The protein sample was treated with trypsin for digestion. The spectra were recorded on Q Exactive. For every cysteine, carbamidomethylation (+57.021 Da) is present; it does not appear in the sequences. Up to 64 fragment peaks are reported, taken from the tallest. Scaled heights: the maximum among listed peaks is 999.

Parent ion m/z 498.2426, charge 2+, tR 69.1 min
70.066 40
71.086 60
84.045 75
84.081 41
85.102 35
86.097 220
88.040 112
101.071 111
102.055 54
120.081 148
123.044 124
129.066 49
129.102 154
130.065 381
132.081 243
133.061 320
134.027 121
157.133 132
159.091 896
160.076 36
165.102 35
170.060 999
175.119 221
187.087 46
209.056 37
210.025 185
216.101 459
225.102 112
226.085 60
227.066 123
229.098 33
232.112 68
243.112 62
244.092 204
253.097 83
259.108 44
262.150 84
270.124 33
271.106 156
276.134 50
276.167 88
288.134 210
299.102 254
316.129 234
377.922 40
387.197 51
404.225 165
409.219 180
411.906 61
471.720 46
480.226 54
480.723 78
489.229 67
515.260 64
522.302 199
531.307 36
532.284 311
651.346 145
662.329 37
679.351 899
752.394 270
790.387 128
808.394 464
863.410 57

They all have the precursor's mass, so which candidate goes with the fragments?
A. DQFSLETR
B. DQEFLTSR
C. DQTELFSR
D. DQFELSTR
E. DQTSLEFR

Answer: C, DQTELFSR. Totals of matched b and y ions: 4 for A, 4 for B, 7 for C, 4 for D and 4 for E.

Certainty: confident, 98%
What each peak is: 175.12 (y(1)+); 262.15 (y(2)+); 409.22 (y(3)+); 522.30 (y(4)+); 651.35 (y(5)+); 752.39 (y(6)+); 244.09 (b(2)+); 226.09 (b(2)-H2O+); 227.07 (b(2)-NH3+); 88.04 (a(1)+); 84.05 (imm E-H2O); 86.10 (imm L/I); 101.07 (imm Q); 102.06 (imm E); 120.08 (imm F)
Probable co-eluting peptide: WEFQQTR/2 at m/z 497.74, with 276.17 (y(2)+); 316.13 (b(2)+); 404.23 (y(3)+); 532.28 (y(4)+); 679.35 (y(5)+); 808.39 (y(6)+)